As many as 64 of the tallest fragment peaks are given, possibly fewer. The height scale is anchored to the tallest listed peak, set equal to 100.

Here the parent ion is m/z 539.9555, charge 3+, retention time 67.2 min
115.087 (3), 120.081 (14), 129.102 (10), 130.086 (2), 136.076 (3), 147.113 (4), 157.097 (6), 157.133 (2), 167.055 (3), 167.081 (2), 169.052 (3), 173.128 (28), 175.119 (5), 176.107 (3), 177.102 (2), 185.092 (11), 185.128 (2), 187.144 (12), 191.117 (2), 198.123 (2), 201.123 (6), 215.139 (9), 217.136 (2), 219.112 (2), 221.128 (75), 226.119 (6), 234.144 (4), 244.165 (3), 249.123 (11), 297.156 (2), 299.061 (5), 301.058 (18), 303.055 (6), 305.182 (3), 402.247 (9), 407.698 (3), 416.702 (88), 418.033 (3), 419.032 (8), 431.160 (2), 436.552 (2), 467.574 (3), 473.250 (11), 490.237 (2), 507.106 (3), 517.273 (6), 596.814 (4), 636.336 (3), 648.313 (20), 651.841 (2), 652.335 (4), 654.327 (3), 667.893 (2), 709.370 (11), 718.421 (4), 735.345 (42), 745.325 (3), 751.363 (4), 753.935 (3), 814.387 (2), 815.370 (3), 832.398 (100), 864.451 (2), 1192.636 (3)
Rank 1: TVPQAEKLDSMLASK
Confidence: fairly confident
Competing matches: none
Mass error: +0.2 ppm
Share of listed intensity explained: 16%
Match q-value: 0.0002
Residues whose order the peaks leave open: T1-V2, P3-Q4, A5-K7, S10-L12
Explained peaks:
115.087 3 ?
120.081 14 ?
129.102 10 y1-H2O
130.086 2 y1-NH3
136.076 3 ?
147.113 4 y1
157.097 6 ?
157.133 2 ?
167.055 3 ?
167.081 2 ?
169.052 3 ?
173.128 28 a2
175.119 5 ?
176.107 3 ?
177.102 2 ?
185.092 11 ?
185.128 2 ?
187.144 12 ?
191.117 2 ?
198.123 2 ?
201.123 6 b2
215.139 9 ?
217.136 2 ?
219.112 2 ?
221.128 75 ?
226.119 6 ?
234.144 4 y2
244.165 3 ?
249.123 11 ?
297.156 2 ?
299.061 5 ?
301.058 18 ?
303.055 6 ?
305.182 3 y3
402.247 9 ?
407.698 3 ?
416.702 88 ?
418.033 3 ?
419.032 8 ?
431.160 2 ?
436.552 2 ?
467.574 3 ?
473.250 11 y13³⁺
490.237 2 ?
507.106 3 ?
517.273 6 ?
596.814 4 y11²⁺
636.336 3 y6
648.313 20 ?
651.841 2 y12-H2O²⁺
652.335 4 y12-NH3²⁺
654.327 3 ?
667.893 2 ?
709.370 11 y13²⁺
718.421 4 ?
735.345 42 ?
745.325 3 ?
751.363 4 y7
753.935 3 ?
814.387 2 ?
815.370 3 ?
832.398 100 ?
864.451 2 y8
1192.636 3 ?

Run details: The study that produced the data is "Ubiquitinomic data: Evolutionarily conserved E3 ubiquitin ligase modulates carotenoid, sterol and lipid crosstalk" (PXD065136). The biological material was derived from Phaffia rhodozyma. Sample conditions: strain: CBS 6938; genotype: wild type; material: cells; time: 12 h culture; extract: K-ε-GG ubiquitin remnant peptide enrichment. Proteins were subjected to digestion with trypsin. Note that the data were acquired on Q Exactive HF-X with HCD fragmentation.